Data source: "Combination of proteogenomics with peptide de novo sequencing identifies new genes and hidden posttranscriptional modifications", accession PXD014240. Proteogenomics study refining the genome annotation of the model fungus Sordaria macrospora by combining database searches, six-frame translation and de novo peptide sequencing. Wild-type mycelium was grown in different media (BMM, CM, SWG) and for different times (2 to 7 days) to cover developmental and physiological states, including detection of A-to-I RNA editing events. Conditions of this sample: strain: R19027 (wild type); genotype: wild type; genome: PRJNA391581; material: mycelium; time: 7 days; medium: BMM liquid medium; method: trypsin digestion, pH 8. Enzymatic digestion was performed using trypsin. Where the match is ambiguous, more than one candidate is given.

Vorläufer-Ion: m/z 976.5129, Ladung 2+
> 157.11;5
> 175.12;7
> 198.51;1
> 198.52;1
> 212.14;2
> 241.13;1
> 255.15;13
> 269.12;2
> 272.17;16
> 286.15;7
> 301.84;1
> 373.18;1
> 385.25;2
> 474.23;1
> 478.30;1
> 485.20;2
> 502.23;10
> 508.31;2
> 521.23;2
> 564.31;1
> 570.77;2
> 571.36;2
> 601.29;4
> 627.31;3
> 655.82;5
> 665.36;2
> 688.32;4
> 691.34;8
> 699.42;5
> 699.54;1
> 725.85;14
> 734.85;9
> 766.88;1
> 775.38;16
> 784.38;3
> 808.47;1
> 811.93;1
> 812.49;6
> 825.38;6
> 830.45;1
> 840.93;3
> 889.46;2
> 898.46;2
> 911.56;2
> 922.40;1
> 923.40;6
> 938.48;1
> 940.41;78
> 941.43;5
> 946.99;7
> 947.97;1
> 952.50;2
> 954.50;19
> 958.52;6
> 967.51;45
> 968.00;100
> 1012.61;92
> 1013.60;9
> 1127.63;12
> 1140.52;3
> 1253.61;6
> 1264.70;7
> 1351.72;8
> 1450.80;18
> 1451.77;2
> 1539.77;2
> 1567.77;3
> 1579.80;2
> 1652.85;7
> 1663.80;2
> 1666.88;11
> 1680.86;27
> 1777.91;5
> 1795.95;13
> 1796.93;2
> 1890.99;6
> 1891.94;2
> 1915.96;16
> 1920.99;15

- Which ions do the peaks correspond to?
  175.12 -> y1 +R, 272.17 -> y2 +P, 385.25 -> y3 +I, 571.36 -> y5 +SV, 699.42 -> y7 +GA, 812.49 -> y8 +L, 911.56 -> y9 +V, 1012.61 -> y10 +T, 1127.63 -> y11 +D, 1264.70 -> y12 +H, 1351.72 -> y13 +S, 1450.80 -> y14 +V, 1666.88 -> y16 +SE, 1795.95 -> y17 +E, 898.46 -> y17 2+, 286.15 -> b2 +RE, 373.18 -> b3 +S, 502.23 -> b4 +E, 601.29 -> b5 +V, 688.32 -> b6 +S, 825.38 -> b7 +H, 940.41 -> b8 +D, 521.23 -> b9 2+ +T, 1140.52 -> b10 +V, 570.77 -> b10 2+, 1253.61 -> b11 +L, 627.31 -> b11 2+, 655.82 -> b12 2+ +G, 691.34 -> b13 2+ +A, 734.85 -> b14 2+ +S, 1567.77 -> b15 +V, 784.38 -> b15 2+, 1680.86 -> b16 +I, 840.93 -> b16 2+, 1777.91 -> b17 +P, 889.46 -> b17 2+, 157.11 -> y1-H2O, 255.15 -> y2-NH3, 269.12 -> b2-NH3, 485.20 -> b4-NH3, 922.40 -> b8-H2O, 923.40 -> b8-NH3, 725.85 -> b14-H2O 2+, 775.38 -> b15-H2O 2+, 1663.80 -> b16-NH3, 474.23 -> a4, 1539.77 -> a15, 1652.85 -> a16, 967.51 -> parent-H2O 2+, 968.00 -> parent-NH3 2+

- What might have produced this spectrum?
  RESEVSHDTVLGASVIPR (prob. 99%)

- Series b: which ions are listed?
  b2, b3, b4, b5, b6, b7, b8, b9, b10, b11, b12, b13, b14, b15, b16 and b17.

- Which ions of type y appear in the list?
  y1, y2, y3, y5, y7, y8, y9, y10, y11, y12, y13, y14, y16 and y17.

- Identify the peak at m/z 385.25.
  m/z 385.25 is due to y3, that is, the last 3 residues (IPR), charge 1+.

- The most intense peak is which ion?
  The ion parent-NH3 2+ gives the peak at m/z 968.00; it corresponds to the whole peptide after loss of ammonia.